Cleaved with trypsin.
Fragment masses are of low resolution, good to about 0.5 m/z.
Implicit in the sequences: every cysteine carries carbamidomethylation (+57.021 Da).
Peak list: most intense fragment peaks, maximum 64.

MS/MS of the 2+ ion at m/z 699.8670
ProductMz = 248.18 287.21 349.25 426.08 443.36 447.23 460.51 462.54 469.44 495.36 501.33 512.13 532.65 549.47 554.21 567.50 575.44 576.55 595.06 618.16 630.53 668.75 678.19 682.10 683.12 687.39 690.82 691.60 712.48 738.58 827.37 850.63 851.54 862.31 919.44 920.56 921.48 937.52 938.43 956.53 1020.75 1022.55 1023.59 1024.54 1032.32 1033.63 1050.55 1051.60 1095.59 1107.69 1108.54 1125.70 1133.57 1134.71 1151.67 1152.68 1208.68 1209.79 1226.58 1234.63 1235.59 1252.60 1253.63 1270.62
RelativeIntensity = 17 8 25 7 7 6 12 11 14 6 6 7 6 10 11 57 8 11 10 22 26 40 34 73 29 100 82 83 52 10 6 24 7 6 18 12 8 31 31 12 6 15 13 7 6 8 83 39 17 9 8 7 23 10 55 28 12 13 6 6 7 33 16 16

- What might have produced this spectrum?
  [+26.0157]-IFREDYSITTK
Confidence in the match: 90%

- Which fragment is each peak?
  - y2, 248.18
- b2, 287.21
- y3, 349.25
- b3, 443.36
- b7++, 469.44
- y5, 549.47
- b4-H2O, 554.21
- b9++, 576.55
- y10++, 630.53
- b5, 687.39
- precursor-H2O++, 690.82
- y6, 712.48
- y7, 827.37
- b7-H2O, 919.44
- b7-H2O M+1, 920.56
- b7, 937.52
- y8, 956.53
- a8, 1022.55
- b8-NH3, 1033.63
- b8, 1050.55
- b8 M+1, 1051.60
- y9-NH3, 1095.59
- b9-H2O, 1133.57
- b9-H2O M+1, 1134.71
- b9, 1151.67
- b9 M+1, 1152.68
- b10-H2O, 1234.63
- b10-NH3, 1235.59
- b10, 1252.60
- b10 M+1, 1253.63